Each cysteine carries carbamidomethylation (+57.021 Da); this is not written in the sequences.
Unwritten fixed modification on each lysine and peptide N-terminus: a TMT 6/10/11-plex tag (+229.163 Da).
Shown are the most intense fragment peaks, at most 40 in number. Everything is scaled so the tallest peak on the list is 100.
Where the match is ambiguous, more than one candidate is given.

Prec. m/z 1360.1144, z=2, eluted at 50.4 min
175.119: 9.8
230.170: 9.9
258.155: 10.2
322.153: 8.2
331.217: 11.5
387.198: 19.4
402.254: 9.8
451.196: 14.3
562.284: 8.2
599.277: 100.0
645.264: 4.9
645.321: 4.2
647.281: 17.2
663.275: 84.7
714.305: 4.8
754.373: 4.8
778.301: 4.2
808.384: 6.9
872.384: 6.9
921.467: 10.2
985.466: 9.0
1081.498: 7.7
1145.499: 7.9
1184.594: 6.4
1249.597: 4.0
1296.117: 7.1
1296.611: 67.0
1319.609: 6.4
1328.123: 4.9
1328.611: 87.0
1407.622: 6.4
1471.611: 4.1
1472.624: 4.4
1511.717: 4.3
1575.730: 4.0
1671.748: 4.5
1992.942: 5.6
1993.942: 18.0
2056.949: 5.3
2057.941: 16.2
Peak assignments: 175.119 [y1 +R]; 322.153 [y2 +M[Oxidation]]; 451.196 [y3 +E]; 663.275 [y5 +PD]; 778.301 [y6 +D]; 331.217 [b1 +T]; 402.254 [b2 +A]; 562.284 [b3 +C]; 872.384 [b5 +M[Oxidation]Y]; 985.466 [b6 +I]; 1145.499 [b7 +C]; 1471.611 [b10 +PND]; 2056.949 [b15]; 258.155 [y2-CH4SO]; 387.198 [y3-CH4SO]; 599.277 [y5-CH4SO]; 645.264 [y5-H2O]; 714.305 [y6-CH4SO]; 1184.594 [y10-CH4SO]; 645.321 [b4-CH4SO]; 808.384 [b5-CH4SO]; 921.467 [b6-CH4SO]; 1081.498 [b7-CH4SO]; 1407.622 [b10-CH4SO]; 1992.942 [b15-CH4SO]; 230.170 [intact tag]; 1472.624 [b10 isotope]
Leading candidate: TACM[Oxidation]YICPNDLMILDPDEM[Oxidation]R (0.99)
PTMs: oxidation on M4 and oxidation on M19; Molecular formula: C110[13C]4H184N27[15N]O38S5; Mass error: +4.0 ppm; Share of listed intensity explained: 61%; From protein: Adenylyl-sulfate reductase subunit beta (aprB, A0A6P1ZM66); Residues: 19-38; Species: Oceanidesulfovibrio marinus; Order not fixed by the main ion series: M4-Y5, P8-D10, L11-L14, P16-D17

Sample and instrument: Organism of origin: Oceanidesulfovibrio marinus. Sample details: run type: fraction series; strain: CS1; material: cells. Digestion of the proteins employed trypsin. The measurements used Q Exactive Plus as the mass spectrometer and HCD for fragmentation.